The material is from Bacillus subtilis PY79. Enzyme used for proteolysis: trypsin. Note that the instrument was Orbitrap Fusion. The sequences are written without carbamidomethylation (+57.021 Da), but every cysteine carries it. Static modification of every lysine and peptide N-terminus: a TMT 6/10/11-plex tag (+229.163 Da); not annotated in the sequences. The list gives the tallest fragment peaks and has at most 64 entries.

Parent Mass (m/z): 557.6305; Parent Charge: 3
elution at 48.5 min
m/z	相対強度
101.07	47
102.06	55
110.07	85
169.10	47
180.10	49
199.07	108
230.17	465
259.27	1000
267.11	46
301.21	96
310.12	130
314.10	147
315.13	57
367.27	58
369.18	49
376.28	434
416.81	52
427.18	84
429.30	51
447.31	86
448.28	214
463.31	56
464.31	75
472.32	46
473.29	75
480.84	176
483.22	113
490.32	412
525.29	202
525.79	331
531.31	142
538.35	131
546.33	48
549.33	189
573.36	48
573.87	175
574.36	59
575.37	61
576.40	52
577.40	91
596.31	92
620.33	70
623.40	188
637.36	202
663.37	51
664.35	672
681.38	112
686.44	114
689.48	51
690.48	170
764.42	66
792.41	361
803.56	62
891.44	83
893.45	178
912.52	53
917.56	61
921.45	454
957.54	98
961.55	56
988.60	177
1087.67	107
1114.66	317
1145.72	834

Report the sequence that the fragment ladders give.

With a charge of 3+, the precursor at m/z 557.6305 amounts to 1669.870 Da as a neutral molecule.

y series read C-terminus first; origin at water plus a proton (19.018):
y1 376.28: +357.26 = K(+229.16)
y2 490.32: +114.04 = N
y3 637.36: +147.04 = M(+15.99)
MH+ - last y ion: 1033.52 = a gap of unknown composition

Beginning at a proton (1.007), read the b ions from the N-terminus:
b1 301.21: +300.20 = A with the terminal +229.16
b2 448.28: +147.07 = F
b3 549.33: +101.05 = T
b4 664.35: +115.02 = D
b5 792.41: +128.06 = Q
b6 921.45: +129.04 = E

Given the precursor mass, the b ion at 921.45 and the y ion at 637.36 break bonds that are 113.07 apart: L/I

Result: AFTDQELM(ox)NK, 1669.875 Da (calculated). The masses do not tell L from I, so that choice is not read from the ladders.

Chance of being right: 99%
Interpreted peaks: 664.35 -> b4, 230.17 -> whole tag, 921.45 -> b6, 376.28 -> y1, 490.32 -> y2, 792.41 -> b5, 448.28 -> b2, 637.36 -> y3, 549.33 -> b3, 893.45 -> a6, 531.31 -> b3-H2O, 686.44 -> y4-CH4SO, 301.21 -> b1, 473.29 -> y2-NH3, 620.33 -> y3-NH3, 764.42 -> a5, 102.06 -> imm(E), 573.36 -> y3-CH4SO, 101.07 -> imm(Q)